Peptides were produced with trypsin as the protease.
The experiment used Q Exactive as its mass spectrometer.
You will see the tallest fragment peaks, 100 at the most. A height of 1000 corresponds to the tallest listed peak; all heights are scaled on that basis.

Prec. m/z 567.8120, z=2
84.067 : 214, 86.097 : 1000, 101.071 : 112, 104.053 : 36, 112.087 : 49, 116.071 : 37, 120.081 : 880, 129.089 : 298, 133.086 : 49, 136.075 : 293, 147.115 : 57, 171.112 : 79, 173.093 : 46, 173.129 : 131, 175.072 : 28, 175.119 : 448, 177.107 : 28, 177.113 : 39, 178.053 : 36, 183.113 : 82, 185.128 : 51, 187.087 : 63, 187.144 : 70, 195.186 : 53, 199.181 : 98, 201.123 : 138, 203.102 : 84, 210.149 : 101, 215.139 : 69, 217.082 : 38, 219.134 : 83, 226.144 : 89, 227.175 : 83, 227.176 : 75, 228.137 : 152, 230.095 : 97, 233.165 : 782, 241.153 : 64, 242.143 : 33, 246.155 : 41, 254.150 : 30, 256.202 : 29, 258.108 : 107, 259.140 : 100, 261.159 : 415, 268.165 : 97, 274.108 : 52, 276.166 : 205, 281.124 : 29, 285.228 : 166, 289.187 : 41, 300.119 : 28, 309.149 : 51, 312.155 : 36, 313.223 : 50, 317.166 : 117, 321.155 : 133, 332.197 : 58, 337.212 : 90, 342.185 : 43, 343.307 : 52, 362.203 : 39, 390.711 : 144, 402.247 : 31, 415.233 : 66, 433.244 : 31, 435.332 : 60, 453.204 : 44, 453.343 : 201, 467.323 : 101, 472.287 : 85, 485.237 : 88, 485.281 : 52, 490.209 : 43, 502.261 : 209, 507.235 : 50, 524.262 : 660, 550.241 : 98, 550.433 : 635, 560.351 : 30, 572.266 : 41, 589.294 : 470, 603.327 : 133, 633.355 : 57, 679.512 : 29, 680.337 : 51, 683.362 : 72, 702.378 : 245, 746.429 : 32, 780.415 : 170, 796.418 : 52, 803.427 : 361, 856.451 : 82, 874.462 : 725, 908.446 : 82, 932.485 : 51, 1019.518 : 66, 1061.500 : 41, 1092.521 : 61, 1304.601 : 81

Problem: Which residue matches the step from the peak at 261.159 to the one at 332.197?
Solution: Taking the difference yields 71.038, in agreement with alanine (A), residue mass 71.037.

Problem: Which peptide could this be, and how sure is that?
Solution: {"FLATISPETR": "secure"}

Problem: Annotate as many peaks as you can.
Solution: L/I immonium at 86.10, R-NH3 immonium at 112.09, F immonium at 120.08, internal-AT at 173.09, internal-IS-CO at 173.13, y1 at 175.12, internal-IS-H2O at 183.11, internal-LA at 185.13, internal-TI-CO at 187.14, internal-IS at 201.12, internal-TI at 215.14, a2 at 233.17, y2-NH3 at 259.14, b2 at 261.16, y2 at 276.17, b3 at 332.20, b4-H2O at 415.23, b4 at 433.24, y4-NH3 at 485.24, y4 at 502.26, y5-NH3 at 572.27, y5 at 589.29, b6 at 633.36, y6 at 702.38, y7 at 803.43, y8-H2O at 856.45, y8 at 874.46

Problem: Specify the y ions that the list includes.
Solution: y1, y2, y4, y5, y6, y7 and y8.

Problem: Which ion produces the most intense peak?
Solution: m/z 86.097 is due to L/I immonium, that is, the immonium ion of leucine or isoleucine.